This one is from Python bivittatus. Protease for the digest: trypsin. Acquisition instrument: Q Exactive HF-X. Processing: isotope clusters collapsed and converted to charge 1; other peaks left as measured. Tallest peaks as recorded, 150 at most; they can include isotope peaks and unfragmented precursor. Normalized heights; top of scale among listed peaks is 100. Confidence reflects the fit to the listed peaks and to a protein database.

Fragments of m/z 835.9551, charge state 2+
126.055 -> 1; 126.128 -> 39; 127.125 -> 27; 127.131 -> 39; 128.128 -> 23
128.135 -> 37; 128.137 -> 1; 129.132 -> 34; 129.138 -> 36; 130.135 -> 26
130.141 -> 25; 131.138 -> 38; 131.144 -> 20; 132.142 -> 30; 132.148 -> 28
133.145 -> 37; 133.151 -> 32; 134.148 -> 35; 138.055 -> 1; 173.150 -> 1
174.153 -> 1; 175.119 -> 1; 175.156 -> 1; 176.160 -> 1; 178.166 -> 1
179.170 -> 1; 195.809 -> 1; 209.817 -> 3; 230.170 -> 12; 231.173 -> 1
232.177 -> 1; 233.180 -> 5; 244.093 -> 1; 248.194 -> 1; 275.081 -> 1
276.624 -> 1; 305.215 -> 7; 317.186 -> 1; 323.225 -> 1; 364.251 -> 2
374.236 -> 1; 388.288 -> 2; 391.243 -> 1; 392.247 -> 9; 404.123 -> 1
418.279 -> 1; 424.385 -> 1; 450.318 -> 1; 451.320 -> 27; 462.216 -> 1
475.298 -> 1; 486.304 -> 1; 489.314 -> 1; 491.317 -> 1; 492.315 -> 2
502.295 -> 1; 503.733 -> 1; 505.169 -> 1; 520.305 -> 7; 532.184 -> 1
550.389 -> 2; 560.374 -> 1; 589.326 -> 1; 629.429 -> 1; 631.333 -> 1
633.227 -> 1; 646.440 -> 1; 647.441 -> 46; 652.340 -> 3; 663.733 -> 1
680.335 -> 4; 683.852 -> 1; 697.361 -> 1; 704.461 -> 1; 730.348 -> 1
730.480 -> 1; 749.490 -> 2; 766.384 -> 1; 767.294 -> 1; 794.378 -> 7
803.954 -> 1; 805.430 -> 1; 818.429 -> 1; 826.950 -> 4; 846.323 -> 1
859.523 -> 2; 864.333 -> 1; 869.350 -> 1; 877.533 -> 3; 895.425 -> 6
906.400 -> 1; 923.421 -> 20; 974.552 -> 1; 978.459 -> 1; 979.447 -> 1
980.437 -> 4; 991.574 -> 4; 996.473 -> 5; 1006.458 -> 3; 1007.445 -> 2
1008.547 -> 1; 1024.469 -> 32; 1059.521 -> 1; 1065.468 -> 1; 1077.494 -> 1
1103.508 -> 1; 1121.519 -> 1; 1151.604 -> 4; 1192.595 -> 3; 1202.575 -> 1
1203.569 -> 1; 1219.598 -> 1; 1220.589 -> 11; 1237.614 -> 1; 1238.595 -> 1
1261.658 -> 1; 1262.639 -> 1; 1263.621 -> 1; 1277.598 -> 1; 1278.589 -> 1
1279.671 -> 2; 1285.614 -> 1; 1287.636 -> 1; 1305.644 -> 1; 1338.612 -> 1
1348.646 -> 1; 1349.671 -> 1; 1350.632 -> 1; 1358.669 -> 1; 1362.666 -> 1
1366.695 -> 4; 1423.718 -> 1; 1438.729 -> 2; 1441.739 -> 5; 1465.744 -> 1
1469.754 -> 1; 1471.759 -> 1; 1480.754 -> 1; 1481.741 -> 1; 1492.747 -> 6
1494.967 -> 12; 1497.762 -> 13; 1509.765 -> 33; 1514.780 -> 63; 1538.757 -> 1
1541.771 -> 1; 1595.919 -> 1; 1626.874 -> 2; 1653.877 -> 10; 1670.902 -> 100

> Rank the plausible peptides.
#1 (+304.21)-SQC(+57.02)NETPVK(+304.21) (99%)

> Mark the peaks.
- 126.128: reporter ion
- 127.125: reporter ion
- 127.131: reporter ion
- 128.128: reporter ion
- 128.135: reporter ion
- 128.137: reporter ion
- 129.132: reporter ion
- 129.138: reporter ion
- 130.135: reporter ion
- 130.141: reporter ion
- 131.138: reporter ion
- 131.144: reporter ion
- 132.142: reporter ion
- 132.148: reporter ion
- 133.145: reporter ion
- 133.151: reporter ion
- 134.148: reporter ion
- 305.215: cleaved tag
- 364.251: a1+
- 392.247: b1+
- 404.123: int C(+57.02)NE
- 451.320: y1+
- 492.315: a2+
- 502.295: b2-H2O+
- 505.169: int C(+57.02)NET
- 520.305: b2+
- 532.184: int QC(+57.02)NE
- 550.389: y2+
- 629.429: y3-H2O+
- 631.333: y8-H2O++
- 647.441: y3+
- 652.340: a3+
- 680.335: b3+
- 730.480: y4-H2O+
- 766.384: a4+
- 794.378: b4+
- 826.950: prec-H2O++
- 859.523: y5-H2O+
- 877.533: y5+
- 895.425: a5+
- 906.400: b5-NH3+
- 923.421: b5+
- 974.552: y6-NH3+
- 991.574: y6+
- 996.473: a6+
- 1006.458: b6-H2O+
- 1007.445: b6-NH3+
- 1024.469: b6+
- 1103.508: b7-H2O+
- 1121.519: b7+
- 1151.604: y7+
- 1192.595: a8+
- 1202.575: b8-H2O+
- 1203.569: b8-NH3+
- 1220.589: b8+
- 1261.658: y8-H2O+
- 1262.639: y8-NH3+
- 1279.671: y8+
- 1670.902: prec+

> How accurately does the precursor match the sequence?
The expected m/z is 835.9550, making the error +0.1 ppm.

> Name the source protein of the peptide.
Myomesin-1-like (LOC103061972, A0A9F2QWU4), residues 543 to 551.

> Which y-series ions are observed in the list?
y1, y2, y3, y5, y6, y7 and y8.